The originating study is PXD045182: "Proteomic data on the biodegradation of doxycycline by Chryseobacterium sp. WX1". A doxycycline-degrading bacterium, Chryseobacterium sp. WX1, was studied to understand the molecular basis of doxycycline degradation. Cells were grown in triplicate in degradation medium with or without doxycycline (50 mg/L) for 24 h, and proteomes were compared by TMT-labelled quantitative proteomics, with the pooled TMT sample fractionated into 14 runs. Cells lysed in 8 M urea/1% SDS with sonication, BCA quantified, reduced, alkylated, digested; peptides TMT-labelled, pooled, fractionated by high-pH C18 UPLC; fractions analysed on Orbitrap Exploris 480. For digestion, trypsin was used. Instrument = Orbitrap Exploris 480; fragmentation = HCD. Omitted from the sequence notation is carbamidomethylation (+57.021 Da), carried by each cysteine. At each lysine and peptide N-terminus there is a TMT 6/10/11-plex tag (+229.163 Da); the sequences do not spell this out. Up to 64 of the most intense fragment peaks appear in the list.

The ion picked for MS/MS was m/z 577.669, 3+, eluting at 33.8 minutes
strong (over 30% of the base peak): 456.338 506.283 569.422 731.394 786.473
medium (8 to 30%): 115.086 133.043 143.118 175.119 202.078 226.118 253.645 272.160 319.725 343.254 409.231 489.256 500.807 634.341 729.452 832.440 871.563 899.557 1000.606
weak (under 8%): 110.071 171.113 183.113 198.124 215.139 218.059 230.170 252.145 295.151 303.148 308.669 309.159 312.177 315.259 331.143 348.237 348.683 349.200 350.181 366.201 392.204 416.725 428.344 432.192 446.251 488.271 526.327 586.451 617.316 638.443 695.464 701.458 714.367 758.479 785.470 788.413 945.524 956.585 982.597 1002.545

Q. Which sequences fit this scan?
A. IILCGITPQPPHR (confidence 0.99)

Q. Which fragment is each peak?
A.
| m/z | ion |
|---|---|
| 175.119 | y1 |
| 312.177 | y2 |
| 409.231 | y3 |
| 506.283 | y4 |
| 253.645 | y4^2 |
| 634.341 | y5 |
| 731.394 | y6 |
| 366.201 | y6^2 |
| 832.440 | y7 |
| 416.725 | y7^2 |
| 945.524 | y8 |
| 1002.545 | y9 |
| 343.254 | b1 |
| 456.338 | b2 |
| 569.422 | b3 |
| 729.452 | b4 |
| 786.473 | b5 |
| 899.557 | b6 |
| 1000.606 | b7 |
| 295.151 | y2-17 |
| 392.204 | y3-17 |
| 488.271 | y4-18 |
| 489.256 | y4-17 |
| 617.316 | y5-17 |
| 309.159 | y5-17^2 |
| 714.367 | y6-17 |
| 982.597 | b7-18 |
| 315.259 | a1 |
| 428.344 | a2 |
| 701.458 | a4 |
| 758.479 | a5 |
| 871.563 | a6 |
| 143.118 | int(GI-28) |
| 171.113 | int(GI) |
| 198.124 | int(PQ-28) |
| 215.139 | int(IT) |
| 218.059 | int(CG) |
| 226.118 | int(PQ) |
| 272.160 | int(GIT) |
| 331.143 | int(LCG) |
| 432.192 | int(CGIT) |
| 110.071 | Imm-H |
| 133.043 | Imm-C(cam) |
| 230.170 | whole tag |

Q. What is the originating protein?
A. TrmH family RNA methyltransferase (EG352_15250, A0A1Z3W6F1, Chryseobacterium indologenes), residues 54 to 66; the same sequence is also encoded elsewhere (other genes: 4).

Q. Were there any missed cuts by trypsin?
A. None were missed.

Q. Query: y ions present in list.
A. y1, y2, y3, y4, y5, y6, y7, y8 and y9.

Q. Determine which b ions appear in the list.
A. b1, b2, b3, b4, b5, b6 and b7.